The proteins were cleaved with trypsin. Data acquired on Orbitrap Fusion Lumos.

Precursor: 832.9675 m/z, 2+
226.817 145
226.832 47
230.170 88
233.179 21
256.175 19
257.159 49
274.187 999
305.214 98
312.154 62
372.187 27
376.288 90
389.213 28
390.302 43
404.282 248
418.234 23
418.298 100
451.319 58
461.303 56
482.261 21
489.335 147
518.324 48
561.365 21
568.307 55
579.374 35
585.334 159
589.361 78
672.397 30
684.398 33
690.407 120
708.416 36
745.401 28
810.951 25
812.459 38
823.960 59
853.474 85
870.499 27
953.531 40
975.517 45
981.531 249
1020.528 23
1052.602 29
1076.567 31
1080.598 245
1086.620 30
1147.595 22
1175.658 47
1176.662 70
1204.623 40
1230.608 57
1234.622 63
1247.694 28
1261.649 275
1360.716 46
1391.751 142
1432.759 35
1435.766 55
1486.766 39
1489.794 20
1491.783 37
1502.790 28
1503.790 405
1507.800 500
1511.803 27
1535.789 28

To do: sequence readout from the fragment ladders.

The precursor appears at m/z 832.9675 with charge 2+; its neutral mass is 1663.920 Da.

y series, read from the C-terminus, starting from water plus a proton (19.018):
y2 274.187: +255.169 = a gap (could be R + V, in either order)
y3 389.213: +115.026 = D
y5 585.334: +196.121 = a gap (could be P + V, in either order)
y6 684.398: +99.064 = V
y7 812.459: +128.061 = Q
y8 975.517: +163.058 = Y
y9 1076.567: +101.050 = T
y(n) 1204.623: +128.056 = a gap (could be Q, or A + G, in either order)
y(n) 1261.649: +57.026 = G
Last y ion to MH+: 403.28 = V with the terminal +304.21

Here is the b series, read from the N-terminus and starting from a proton (1.007):
b1 404.282: +403.275 = V with the terminal +304.21
b2 461.303: +57.021 = G
b3 518.324: +57.021 = G
b4 589.361: +71.037 = A
b5 690.407: +101.046 = T
b6 853.474: +163.067 = Y
b7 981.531: +128.057 = Q
b8 1080.598: +99.067 = V
b(n) 1391.751: +311.153 = unidentified residues
Between the last b ion and the whole peptide (MH+ - H2O): 255.17 = a gap (could be R + V, in either order)

The steps fix [TMTpro]-VGGATYQV<gap 196.121>D<gap 255.169>, where a mass stands for residues that they leave open.

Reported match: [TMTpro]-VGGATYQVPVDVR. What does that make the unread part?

196.121 = PV (calculated 196.121)
255.169 = VR (calculated 255.170)
The whole peptide comes to 1663.922 Da, against 1663.920 measured.

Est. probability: 0.99
Fragment ions: y2-H2O (256.175), y2-NH3 (257.159), y2 (274.187), intact tag (305.214), int PVD (312.154), y3-NH3 (372.187), a1 (376.288), y3 (389.213), b1 (404.282), b2 (461.303), b3 (518.324), a4 (561.365), y5-NH3 (568.307), y5 (585.334), b4 (589.361), b5-H2O (672.397), y6 (684.398), b5 (690.407), y7 (812.459), prec-H2O++ (823.960), b6 (853.474), a7 (953.531), y8 (975.517), b7 (981.531), a8 (1052.602), y9 (1076.567), b8 (1080.598), y11 (1204.623), y12 (1261.649), b11 (1391.751)